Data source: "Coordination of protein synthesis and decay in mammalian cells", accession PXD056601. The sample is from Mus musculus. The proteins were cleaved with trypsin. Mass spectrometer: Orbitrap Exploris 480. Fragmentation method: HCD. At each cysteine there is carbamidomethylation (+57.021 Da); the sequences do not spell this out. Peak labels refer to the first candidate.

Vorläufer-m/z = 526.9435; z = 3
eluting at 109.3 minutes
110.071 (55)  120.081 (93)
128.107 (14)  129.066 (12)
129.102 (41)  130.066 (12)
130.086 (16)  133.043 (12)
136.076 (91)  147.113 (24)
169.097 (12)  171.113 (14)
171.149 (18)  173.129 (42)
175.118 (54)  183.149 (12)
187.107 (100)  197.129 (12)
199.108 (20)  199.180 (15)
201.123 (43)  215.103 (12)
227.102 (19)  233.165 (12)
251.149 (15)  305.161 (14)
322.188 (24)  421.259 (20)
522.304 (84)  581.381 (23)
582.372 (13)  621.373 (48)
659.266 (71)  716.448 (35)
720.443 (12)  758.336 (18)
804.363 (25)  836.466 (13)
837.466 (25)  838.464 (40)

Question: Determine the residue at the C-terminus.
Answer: The residue is arginine (R).

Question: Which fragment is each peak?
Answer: 120.081 F immonium; 136.076 Y immonium; 171.113 int. TP-28; 173.129 a2; 175.118 y1; 187.107 int. DV-28; 199.108 int. TP; 201.123 b2; 215.103 int. DV; 227.102 int. PE; 305.161 y2-17; 322.188 y2; 421.259 y3; 522.304 y4; 621.373 y5; 659.266 int. PPEGYD; 720.443 y6

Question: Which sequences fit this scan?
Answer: VTPPEGYDVVTVFR
Assignment confidence: 99%

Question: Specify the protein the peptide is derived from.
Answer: PDZ and LIM domain protein 1 (Pdlim1, O70400), residues 313 to 326.

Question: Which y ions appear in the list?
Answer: y1, y2, y3, y4, y5 and y6.

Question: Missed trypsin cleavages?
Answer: Count: 0.

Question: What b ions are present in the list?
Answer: b2.